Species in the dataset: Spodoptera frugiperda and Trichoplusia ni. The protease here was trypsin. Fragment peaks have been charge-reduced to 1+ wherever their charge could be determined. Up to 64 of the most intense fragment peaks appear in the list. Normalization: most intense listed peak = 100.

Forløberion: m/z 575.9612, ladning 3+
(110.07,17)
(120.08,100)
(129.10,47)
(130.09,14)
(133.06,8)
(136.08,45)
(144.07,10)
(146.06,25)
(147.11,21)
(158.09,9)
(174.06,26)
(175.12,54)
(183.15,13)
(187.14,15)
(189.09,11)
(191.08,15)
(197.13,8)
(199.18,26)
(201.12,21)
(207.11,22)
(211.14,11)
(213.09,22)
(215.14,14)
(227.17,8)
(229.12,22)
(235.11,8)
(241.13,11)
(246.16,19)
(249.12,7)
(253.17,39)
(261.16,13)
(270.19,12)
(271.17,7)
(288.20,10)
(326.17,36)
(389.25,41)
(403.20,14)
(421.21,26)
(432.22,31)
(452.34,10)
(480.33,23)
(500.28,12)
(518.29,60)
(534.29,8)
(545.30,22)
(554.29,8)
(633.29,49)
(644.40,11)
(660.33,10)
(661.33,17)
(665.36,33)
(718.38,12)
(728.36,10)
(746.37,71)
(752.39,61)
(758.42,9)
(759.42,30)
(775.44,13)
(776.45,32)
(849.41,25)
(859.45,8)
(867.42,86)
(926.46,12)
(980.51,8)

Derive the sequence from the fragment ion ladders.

Precursor neutral mass is 1724.862 Da (m/z 575.9612, charge state 3+).

The y-ion series, read from the C-terminus, with a start of 19.018 (water plus a proton):
y1 175.12: +156.10 = R
y2 288.20: +113.08 = L/I
y3 389.25: +101.05 = T
y4 518.29: +129.04 = E
y5 665.36: +147.07 = F
y6 752.39: +87.03 = S
y7 867.42: +115.03 = D
y8 980.51: +113.09 = L/I
Last y ion to MH+: 745.36 = a gap (residues unknown)

Beginning at a proton (1.007), read the b ions from the N-terminus:
b? 421.21: +420.20 = a gap (residues unknown)
b? 633.29: +212.08 = tentatively D + P, order unknown
b? 746.37: +113.08 = L/I
b? 859.45: +113.08 = L/I

Reading, N- to C-terminus: {420.20}{212.08}LLDSFETLR (unresolved stretches are given as masses). I and L are not distinguished.

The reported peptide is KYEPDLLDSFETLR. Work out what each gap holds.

420.20 Da is KYE, whose residues add up to 420.201.
212.08 Da is PD, whose residues add up to 212.080.
Calculated mass 1724.862 Da; observed 1724.862 Da.

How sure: high, 99%
Fragment matches: 120.08: immonium F, 136.08: immonium Y, 158.09: y1-NH3, 175.12: y1, 187.14: int TL-CO, 197.13: int TL-H2O, 199.18: int LL-CO, 201.12: int DL-CO, 207.11: int SF-CO, 213.09: int PD, 215.14: int TL, 227.17: int LL, 229.12: int DL, 235.11: int SF, 270.19: y2-H2O, 271.17: y2-NH3, 288.20: y2, 326.17: int PDL, 389.25: y3, 403.20: b3-H2O, 421.21: b3, 500.28: y4-H2O, 518.29: y4, 554.29: int PDLLD, 633.29: b5, 665.36: y5, 718.38: a6, 728.36: b6-H2O, 746.37: b6, 752.39: y6, 849.41: y7-H2O, 859.45: b7, 867.42: y7, 980.51: y8